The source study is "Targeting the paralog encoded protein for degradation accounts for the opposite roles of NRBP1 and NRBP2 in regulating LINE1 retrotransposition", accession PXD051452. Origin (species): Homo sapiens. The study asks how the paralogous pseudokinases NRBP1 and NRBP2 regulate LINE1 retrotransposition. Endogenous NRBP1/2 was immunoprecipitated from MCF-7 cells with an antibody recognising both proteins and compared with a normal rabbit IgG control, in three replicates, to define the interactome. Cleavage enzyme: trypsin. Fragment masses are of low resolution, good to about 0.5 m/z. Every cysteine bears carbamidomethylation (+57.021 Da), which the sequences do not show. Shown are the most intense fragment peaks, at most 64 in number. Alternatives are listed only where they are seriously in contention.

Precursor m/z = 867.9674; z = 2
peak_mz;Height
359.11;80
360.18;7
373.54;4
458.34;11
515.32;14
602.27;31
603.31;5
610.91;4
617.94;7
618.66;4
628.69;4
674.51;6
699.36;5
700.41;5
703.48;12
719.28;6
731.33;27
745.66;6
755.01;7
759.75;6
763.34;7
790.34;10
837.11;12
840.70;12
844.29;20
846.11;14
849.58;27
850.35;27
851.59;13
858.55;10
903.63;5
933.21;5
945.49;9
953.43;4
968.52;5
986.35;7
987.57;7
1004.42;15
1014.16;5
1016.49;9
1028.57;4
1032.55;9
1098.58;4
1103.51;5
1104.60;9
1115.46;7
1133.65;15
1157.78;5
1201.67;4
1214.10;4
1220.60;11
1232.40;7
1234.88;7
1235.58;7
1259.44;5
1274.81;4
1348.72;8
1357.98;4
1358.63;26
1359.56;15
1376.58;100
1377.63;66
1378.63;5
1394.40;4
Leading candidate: no peptide assigned
Observed mass: 1733.920 Da